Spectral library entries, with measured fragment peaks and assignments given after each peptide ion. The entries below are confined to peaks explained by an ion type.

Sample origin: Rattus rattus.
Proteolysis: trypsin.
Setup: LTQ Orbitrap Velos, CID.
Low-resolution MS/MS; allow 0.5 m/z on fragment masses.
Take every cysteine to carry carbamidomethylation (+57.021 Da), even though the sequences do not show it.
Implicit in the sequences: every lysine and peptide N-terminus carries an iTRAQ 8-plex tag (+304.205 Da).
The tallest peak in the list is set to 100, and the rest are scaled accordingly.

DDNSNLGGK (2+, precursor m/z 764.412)
420.32 53 b1
421.34 5 b1 isotope
451.25 11 y1
508.30 10 y2
535.26 100 b2
536.22 15 b2 isotope
565.37 25 y3
649.32 17 b3
678.53 16 y4
718.33 6 b4-H2O
736.47 10 b4
792.59 11 y5
832.48 7 b5-H2O
850.42 18 b5
851.50 7 b5 isotope
879.64 14 y6
880.68 6 y6 isotope
935.50 8 a6
945.50 7 b6-H2O
963.55 25 b6
964.52 11 b6 isotope
975.66 5 y7-H2O
976.62 9 y7-NH3
992.60 5 a7
993.66 76 y7
994.66 27 y7 isotope
1020.43 14 b7
1077.56 13 b8
1078.62 6 b8 isotope
1108.67 33 y8
1109.64 16 y8 isotope
Probability correct: 99%

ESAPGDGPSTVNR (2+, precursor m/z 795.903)
434.31 16 b1
503.30 6 b2-H2O
504.34 2 b2-H2O isotope
521.31 10 b2
522.40 1 b2 isotope
564.35 6 a3
574.36 11 b3-H2O
575.34 2 b3-H2O isotope
592.36 19 b3
593.36 3 b3 isotope
673.44 2 y6
712.51 4 y7-H2O
713.46 5 y7-NH3
714.49 2 y7-NH3 isotope
730.48 100 y7
731.47 27 y7 isotope
843.50 2 b6-H2O
861.50 52 b6
862.48 13 b6 isotope
982.59 2 y10-NH3
999.54 34 y10
1000.53 14 y10 isotope
1070.60 5 y11
1071.60 3 y11 isotope
1139.61 2 y12-H2O
1157.57 17 y12
1158.60 7 y12 isotope
Probability correct: 99%

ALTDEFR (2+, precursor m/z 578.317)
175.11 7 y1
305.27 13 y2-NH3
322.26 100 y2
348.31 4 a1
376.34 46 b1
433.31 17 y3-H2O
451.26 74 y3
452.25 13 y3 isotope
461.33 5 a2
489.34 17 b2
549.33 4 y4-NH3
590.40 5 b3
667.32 20 y5
668.46 6 y5 isotope
687.48 5 b4-H2O
705.44 72 b4
706.47 18 b4 isotope
780.43 41 y6
781.41 14 y6 isotope
806.51 7 a5
834.53 64 b5
835.50 21 b5 isotope
981.56 7 b6
Probability correct: 98%

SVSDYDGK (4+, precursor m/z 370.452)
136.02 17 immonium Y
254.72 48 y2++
312.32 49 y3++
338.32 21 b4-H2O++
392.33 47 b1
393.86 65 y4++
419.88 8 b5-H2O++
428.92 27 b5++
451.39 55 y1
473.30 16 b2-H2O
477.29 14 b6-H2O++
491.29 94 b2
492.32 12 b2 isotope
494.85 100 y6++
508.34 26 y2
535.42 7 y7-H2O++
544.33 10 y7++
560.47 6 b3-H2O
578.46 16 b3
579.26 7 b3 isotope
623.40 13 y3
675.41 6 b4-H2O
693.43 29 b4
Probability correct: 99%

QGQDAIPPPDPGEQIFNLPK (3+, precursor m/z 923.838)
433.36 8 b1
451.39 7 y1
548.40 51 y2
549.39 14 y2 isotope
618.51 5 b3
661.49 6 y3
724.23 15 y10++
733.49 24 b4
734.52 9 b4 isotope
775.55 11 y4
786.53 4 b5-H2O
787.53 4 b5-NH3
804.53 100 b5
805.52 35 b5 isotope
878.76 14 y13++
889.61 32 a6
899.53 5 b6-H2O
927.34 24 y14++
1014.58 7 b7
1035.73 4 y6
1036.76 3 y6 isotope
1111.93 35 b18++
1305.66 21 b10-H2O
1306.66 19 b10-H2O isotope
1323.70 9 b10
1446.84 15 y10
1447.85 13 y10 isotope
Probability correct: 99%